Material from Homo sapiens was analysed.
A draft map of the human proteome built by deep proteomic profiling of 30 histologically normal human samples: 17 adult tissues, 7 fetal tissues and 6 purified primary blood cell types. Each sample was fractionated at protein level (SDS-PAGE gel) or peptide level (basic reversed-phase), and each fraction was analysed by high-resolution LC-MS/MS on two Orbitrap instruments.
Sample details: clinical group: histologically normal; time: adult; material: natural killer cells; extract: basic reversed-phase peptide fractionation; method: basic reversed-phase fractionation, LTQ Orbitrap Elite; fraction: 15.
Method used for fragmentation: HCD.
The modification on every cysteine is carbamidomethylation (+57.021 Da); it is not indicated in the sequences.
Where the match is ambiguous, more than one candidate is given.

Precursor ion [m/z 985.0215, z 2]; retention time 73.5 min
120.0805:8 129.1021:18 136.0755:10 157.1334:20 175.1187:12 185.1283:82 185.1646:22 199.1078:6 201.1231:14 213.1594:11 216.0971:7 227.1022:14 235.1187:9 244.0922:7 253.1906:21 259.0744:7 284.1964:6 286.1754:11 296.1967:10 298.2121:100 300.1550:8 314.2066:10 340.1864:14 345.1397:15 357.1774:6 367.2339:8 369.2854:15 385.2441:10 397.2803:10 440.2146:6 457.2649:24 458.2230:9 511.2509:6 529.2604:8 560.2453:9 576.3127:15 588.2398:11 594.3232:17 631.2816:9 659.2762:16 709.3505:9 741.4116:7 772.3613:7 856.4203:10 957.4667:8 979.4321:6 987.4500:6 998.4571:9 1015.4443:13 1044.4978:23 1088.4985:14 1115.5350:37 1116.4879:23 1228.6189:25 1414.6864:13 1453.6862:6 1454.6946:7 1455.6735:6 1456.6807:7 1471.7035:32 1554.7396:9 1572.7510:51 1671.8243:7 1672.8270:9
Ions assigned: y4 = 457.2649; y5 = 594.3232; y6 = 709.3505; y7 = 856.4203; y8 = 957.4667; y9 = 1044.4978; y10 = 1115.5350; y11 = 1228.6189; y13 = 1414.6864; y14 = 1471.7035; y15 = 1572.7510; y16 = 1671.8243; b2 = 185.1283; b3 = 298.2121; b4 = 397.2803; b8 = 741.4116; y2-H2O = 213.1594; y5-H2O = 576.3127; y14-H2O = 1453.6862; y15-H2O = 1554.7396; a2 = 157.1334; a4 = 369.2854; internal PE-CO = 199.1078; internal VT = 201.1231; internal TGG = 216.0971; internal PE = 227.1022; internal HP = 235.1187; internal GGE = 244.0922; internal ALV = 284.1964; internal LVT-H2O = 296.1967; internal GEI = 300.1550; internal LVT = 314.2066; internal PEL = 340.1864; internal TGGE = 345.1397; internal GGEI = 357.1774; internal ALVT = 385.2441; F immonium = 120.0805; y14-H2O isotope = 1454.6946; y16 isotope = 1672.8270
Call: LALVTGGEIASTFDHPELV (confident, 99%)
Molecular formula: C89H141N21O29
Calculated mass: 1968.0204 Da
Intensity explained: 72%
Backbone bonds with an ion: 13 of 18
Source protein: T-complex protein 1 subunit beta (CCT2, P78371)
Position in protein: 323-341
Species: Homo sapiens